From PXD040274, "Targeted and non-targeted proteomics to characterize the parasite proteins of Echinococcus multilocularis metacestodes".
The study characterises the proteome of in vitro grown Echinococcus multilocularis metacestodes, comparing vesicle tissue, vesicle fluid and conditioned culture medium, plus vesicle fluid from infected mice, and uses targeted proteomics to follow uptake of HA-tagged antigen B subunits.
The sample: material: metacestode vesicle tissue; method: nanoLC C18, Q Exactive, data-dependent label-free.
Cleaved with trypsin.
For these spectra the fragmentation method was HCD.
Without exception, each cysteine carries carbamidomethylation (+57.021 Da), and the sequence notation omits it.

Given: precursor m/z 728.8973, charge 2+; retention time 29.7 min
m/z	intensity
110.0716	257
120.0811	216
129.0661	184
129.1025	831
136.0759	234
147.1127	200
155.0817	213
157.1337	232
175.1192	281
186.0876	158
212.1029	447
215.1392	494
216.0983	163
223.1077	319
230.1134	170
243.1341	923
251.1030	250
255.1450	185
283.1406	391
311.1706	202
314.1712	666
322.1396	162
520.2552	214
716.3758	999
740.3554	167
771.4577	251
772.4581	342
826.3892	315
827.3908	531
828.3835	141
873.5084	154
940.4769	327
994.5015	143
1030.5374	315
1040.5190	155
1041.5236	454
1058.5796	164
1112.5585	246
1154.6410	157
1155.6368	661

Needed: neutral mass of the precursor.
M = (m/z − 1.00728) × 2 = 1455.780 Da.

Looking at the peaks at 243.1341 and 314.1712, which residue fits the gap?
A difference of 71.0371 is observed; it matches alanine (A), residue mass 71.0371.

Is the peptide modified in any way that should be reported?
No, none to report.

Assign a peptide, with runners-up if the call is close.
1. LEAITNVPVNMQK, 0.99

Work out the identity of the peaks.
{"y1-18": 129.10, "y1": 147.11, "a2": 215.14, "b2": 243.13, "internal-NVP": 311.17, "b3": 314.17, "y4": 520.26, "y6": 716.38, "y9": 1030.54}

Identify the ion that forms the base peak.
The peak at m/z 716.3758 is the ion y6, which here means the last 6 residues (PVNMQK), charge 1+.